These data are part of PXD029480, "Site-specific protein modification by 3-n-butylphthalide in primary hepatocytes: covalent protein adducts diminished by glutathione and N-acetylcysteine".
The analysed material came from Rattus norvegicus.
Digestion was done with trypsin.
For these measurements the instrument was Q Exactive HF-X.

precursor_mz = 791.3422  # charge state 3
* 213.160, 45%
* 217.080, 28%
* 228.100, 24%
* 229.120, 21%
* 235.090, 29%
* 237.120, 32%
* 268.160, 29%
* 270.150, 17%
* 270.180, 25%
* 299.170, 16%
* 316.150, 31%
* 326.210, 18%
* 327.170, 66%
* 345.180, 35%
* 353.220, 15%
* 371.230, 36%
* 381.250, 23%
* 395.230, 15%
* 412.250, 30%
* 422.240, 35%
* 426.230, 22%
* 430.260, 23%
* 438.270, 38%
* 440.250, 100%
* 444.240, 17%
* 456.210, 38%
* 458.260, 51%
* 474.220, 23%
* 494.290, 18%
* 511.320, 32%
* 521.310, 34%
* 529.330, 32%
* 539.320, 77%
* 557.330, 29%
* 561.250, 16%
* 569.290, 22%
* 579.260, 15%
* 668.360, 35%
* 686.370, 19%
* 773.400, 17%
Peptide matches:
1. EKSVDGSESEASDSDYEEALPK [0.60]
Measured neutral mass: 2371.005 Da
Assignments:
* 213.160, 45% none
* 217.080, 28% none
* 228.100, 24% none
* 229.120, 21% none
* 235.090, 29% none
* 237.120, 32% none
* 268.160, 29% none
* 270.150, 17% none
* 270.180, 25% none
* 299.170, 16% none
* 316.150, 31% none
* 326.210, 18% none
* 327.170, 66% b3-H2O+
* 345.180, 35% b3+
* 353.220, 15% none
* 371.230, 36% none
* 381.250, 23% none
* 395.230, 15% none
* 412.250, 30% none
* 422.240, 35% none
* 426.230, 22% b4-H2O+
* 430.260, 23% none
* 438.270, 38% none
* 440.250, 100% none
* 444.240, 17% b4+
* 456.210, 38% none
* 458.260, 51% none
* 474.220, 23% y8-NH3++
* 494.290, 18% none
* 511.320, 32% none
* 521.310, 34% none
* 529.330, 32% none
* 539.320, 77% y5-H2O+
* 557.330, 29% y5+
* 561.250, 16% none
* 569.290, 22% none
* 579.260, 15% none
* 668.360, 35% y6-H2O+
* 686.370, 19% y6+
* 773.400, 17% none